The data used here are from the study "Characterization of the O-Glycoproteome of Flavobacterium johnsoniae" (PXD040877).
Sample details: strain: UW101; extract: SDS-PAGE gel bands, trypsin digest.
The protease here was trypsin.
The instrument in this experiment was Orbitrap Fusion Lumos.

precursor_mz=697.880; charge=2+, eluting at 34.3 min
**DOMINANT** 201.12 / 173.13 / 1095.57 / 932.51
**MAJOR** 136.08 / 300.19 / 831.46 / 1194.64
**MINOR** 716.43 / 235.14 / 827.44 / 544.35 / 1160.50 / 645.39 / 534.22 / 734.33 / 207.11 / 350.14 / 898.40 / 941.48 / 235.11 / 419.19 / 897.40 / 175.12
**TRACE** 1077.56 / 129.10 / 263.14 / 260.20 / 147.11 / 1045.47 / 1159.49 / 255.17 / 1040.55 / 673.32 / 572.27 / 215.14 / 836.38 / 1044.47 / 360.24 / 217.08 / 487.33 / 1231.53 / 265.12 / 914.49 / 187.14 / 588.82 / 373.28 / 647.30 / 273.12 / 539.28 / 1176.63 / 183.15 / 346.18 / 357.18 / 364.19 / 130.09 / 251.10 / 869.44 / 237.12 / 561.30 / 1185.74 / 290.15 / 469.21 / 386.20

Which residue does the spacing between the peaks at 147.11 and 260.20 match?
Measured gap 113.09 versus residue mass 113.08: a match to leucine or isoleucine (L/I).

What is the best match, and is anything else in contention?
SIVYTDATGNILK [99%]

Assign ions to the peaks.
147.11 y1 | 260.20 y2 | 373.28 y3 | 487.33 y4 | 544.35 y5 | 645.39 y6 | 716.43 y7 | 831.46 y8 | 932.51 y9 | 1095.57 y10 | 1194.64 y11 | 201.12 b2 | 300.19 b3 | 129.10 y1-H2O | 130.09 y1-NH3 | 914.49 y9-H2O | 1077.56 y10-H2O | 539.28 y10-H2O^2 | 1176.63 y11-H2O | 588.82 y11-H2O^2 | 173.13 a2 | 217.08 internal TD | 235.14 internal VY-CO | 237.12 internal YT-CO | 263.14 internal VY | 265.12 internal YT | 273.12 internal TGN | 346.18 internal VYT-H2O | 364.19 internal VYT | 386.20 internal TGNI | 136.08 imm. Y

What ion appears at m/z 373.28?
m/z 373.28 represents y3, namely the last 3 residues (ILK), charge 1+.

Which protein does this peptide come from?
Beta-lactamase-inhibitor-like PepSY-like domain-containing protein (Fjoh_0641, A5FM84), residues 83 to 95.

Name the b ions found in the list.
b2 and b3.